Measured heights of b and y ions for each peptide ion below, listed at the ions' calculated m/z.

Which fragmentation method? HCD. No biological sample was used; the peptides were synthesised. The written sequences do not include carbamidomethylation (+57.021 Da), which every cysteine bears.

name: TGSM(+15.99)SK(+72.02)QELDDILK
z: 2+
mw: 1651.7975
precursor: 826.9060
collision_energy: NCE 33
MZ: [147.113, 159.076, 246.108, 260.197, 373.281, 393.144, 469.200, 480.176, 488.308, 603.335, 680.292, 697.311, 704.355, 716.419, 808.351, 845.461, 973.520, 1173.636, 1260.668, 1280.531]
I: [62, 25, 44, 83, 36, 23, 4, 9, 55, 45, 12, 4, 5, 52, 6, 75, 86, 52, 100, 10]
ion: ["y1", "b2", "b3", "y2", "y3", "b4", "b8^2+", "b5", "y4", "y5", "b6", "b12^2+", "y11^2+", "y6", "b7", "y7", "y8", "y9", "y10", "b11"]

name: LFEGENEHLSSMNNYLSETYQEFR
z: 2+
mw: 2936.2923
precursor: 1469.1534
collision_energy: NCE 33
MZ: [175.119, 322.187, 451.230, 579.289, 742.352, 819.352, 843.400, 956.411, 972.442, 1059.474, 1069.495, 1156.527, 1172.558, 1181.524, 1335.622, 1563.707, 1694.748, 1781.780, 1868.812]
I: [64, 59, 25, 17, 26, 21, 36, 100, 27, 76, 60, 21, 44, 16, 15, 24, 16, 15, 42]
ion: ["y1", "y2", "y3", "y4", "y5", "b7", "y6", "b8", "y7", "y8", "b9", "b10", "y9", "y19^2+", "y10", "y12", "y13", "y14", "y15"]

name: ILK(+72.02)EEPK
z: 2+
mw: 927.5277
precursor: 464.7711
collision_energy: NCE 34
MZ: [147.113, 227.175, 244.166, 351.687, 373.208, 408.229, 427.292, 502.251, 556.334, 702.367, 815.451]
I: [8, 10, 71, 4, 8, 11, 7, 23, 1, 100, 76]
ion: ["y1", "b2", "y2", "y5^2+", "y3", "y6^2+", "b3", "y4", "b4", "y5", "y6"]

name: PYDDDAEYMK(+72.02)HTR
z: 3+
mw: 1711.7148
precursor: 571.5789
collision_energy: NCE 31
MZ: [175.119, 207.116, 261.123, 276.167, 307.174, 372.695, 376.150, 413.226, 454.226, 491.177, 606.204, 611.780, 613.342, 669.293, 677.241, 726.807, 744.382, 769.809, 806.284, 808.338, 907.445, 969.347, 1036.488, 1107.525, 1222.552, 1300.504, 1337.579]
I: [96, 39, 29, 58, 5, 17, 30, 97, 36, 25, 26, 5, 93, 33, 14, 63, 100, 4, 37, 36, 90, 6, 38, 19, 8, 1, 2]
ion: ["y1", "y3^2+", "b2", "y2", "y4^2+", "y5^2+", "b3", "y3", "y6^2+", "b4", "b5", "y9^2+", "y4", "y10^2+", "b6", "y11^2+", "y5", "b12^2+", "b7", "y12^2+", "y6", "b8", "y7", "y8", "y9", "b10", "y10"]

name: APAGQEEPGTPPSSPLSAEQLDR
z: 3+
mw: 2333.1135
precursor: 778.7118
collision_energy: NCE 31
MZ: [169.097, 175.119, 240.134, 297.156, 403.230, 425.214, 466.246, 514.772, 531.289, 554.257, 558.288, 650.331, 683.299, 698.857, 731.368, 749.381, 780.352, 818.400, 826.418, 837.374, 931.484, 938.421, 1028.537, 1035.474, 1083.519, 1115.569, 1202.601, 1299.654]
I: [1, 15, 2, 1, 2, 2, 1, 1, 1, 1, 6, 1, 2, 2, 1, 1, 100, 4, 2, 1, 2, 4, 2, 1, 1, 5, 1, 2]
ion: ["b2", "y1", "b3", "b4", "y3", "b5", "y8^2+", "y9^2+", "y4", "b6", "y10^2+", "y12^2+", "b7", "y13^2+", "y6", "y14^2+", "b8", "y7", "y16^2+", "b9", "y8", "b10", "y9", "b11", "y21^2+", "y10", "y11", "y12"]